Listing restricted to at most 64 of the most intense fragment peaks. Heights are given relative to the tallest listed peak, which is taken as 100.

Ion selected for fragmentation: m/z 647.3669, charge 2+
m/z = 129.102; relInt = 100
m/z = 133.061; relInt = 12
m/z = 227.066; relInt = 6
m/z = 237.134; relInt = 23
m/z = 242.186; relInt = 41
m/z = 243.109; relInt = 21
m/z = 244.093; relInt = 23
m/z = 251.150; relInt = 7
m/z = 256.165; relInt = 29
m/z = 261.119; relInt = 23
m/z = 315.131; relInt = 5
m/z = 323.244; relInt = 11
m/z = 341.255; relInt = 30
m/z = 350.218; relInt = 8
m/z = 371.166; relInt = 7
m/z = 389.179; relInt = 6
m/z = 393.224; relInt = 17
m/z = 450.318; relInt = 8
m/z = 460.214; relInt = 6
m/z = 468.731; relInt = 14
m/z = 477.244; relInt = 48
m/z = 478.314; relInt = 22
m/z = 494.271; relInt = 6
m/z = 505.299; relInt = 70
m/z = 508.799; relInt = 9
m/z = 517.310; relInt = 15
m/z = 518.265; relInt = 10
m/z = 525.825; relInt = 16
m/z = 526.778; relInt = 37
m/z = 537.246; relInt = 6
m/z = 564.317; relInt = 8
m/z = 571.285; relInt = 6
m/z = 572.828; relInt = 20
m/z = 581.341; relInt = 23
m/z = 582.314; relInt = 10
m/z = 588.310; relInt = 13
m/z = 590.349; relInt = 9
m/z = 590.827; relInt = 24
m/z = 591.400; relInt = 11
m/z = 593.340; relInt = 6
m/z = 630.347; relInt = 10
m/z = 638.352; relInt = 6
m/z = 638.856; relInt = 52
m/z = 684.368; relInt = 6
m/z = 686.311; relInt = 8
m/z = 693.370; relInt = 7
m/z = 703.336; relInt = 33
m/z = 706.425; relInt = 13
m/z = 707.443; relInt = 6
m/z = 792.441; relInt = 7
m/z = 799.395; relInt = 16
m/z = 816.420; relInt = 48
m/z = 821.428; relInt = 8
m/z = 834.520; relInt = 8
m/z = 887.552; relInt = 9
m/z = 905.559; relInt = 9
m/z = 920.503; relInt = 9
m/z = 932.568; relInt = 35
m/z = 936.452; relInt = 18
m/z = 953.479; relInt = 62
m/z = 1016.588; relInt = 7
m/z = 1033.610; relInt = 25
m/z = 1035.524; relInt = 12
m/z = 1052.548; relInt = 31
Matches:
#1 IKVHLDKAQQN: secure, 99%
Mods: none; Molecular formula: C56H96N18O17; Explained intensity: 70%; Bonds covered: 10 of 10; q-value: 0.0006; Protein match: Small ribosomal subunit protein eS7 (RPS7, P62081); Organism: Homo sapiens; Observed mass: 1292.719 Da; Order not shown by the fragments: none
Interpreted peaks: 133.061 -> y1, 261.119 -> y2, 389.179 -> y3, 460.214 -> y4, 588.310 -> y5, 703.336 -> y6, 816.420 -> y7, 953.479 -> y8, 477.244 -> y8++, 1052.548 -> y9, 526.778 -> y9++, 590.827 -> y10++, 242.186 -> b2, 341.255 -> b3, 478.314 -> b4, 591.400 -> b5, 706.425 -> b6, 834.520 -> b7, 905.559 -> b8, 1033.610 -> b9, 517.310 -> b9++, 581.341 -> b10++, 243.109 -> y2-H2O, 244.093 -> y2-NH3, 371.166 -> y3-H2O, 571.285 -> y5-NH3, 686.311 -> y6-NH3, 799.395 -> y7-NH3, 936.452 -> y8-NH3, 468.731 -> y8-NH3++, 1035.524 -> y9-NH3, 518.265 -> y9-NH3++, 582.314 -> y10-NH3++, 323.244 -> b3-H2O, 887.552 -> b8-H2O, 1016.588 -> b9-NH3, 508.799 -> b9-NH3++, 572.828 -> b10-NH3++, 450.318 -> a4, 638.856 -> p-NH3++, 237.134 -> internal VH, 251.150 -> internal HL, 350.218 -> internal VHL, 494.271 -> internal HLDK

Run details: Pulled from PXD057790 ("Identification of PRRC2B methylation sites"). The analysed material came from Homo sapiens. Anti-HA immunoprecipitation from HEK 293T cells; S-trap digestion with chymotrypsin, reduction and alkylation, Oasis HLB cleanup; nanoAcquity nanoLC on Q Exactive Plus, DDA Top10; Proteome Discoverer search for arginine methylation. Conditions of this sample: strain: HEK 293T; extract: chymotrypsin digest. The proteins underwent chymotrypsin digestion. The fragmentation method was HCD.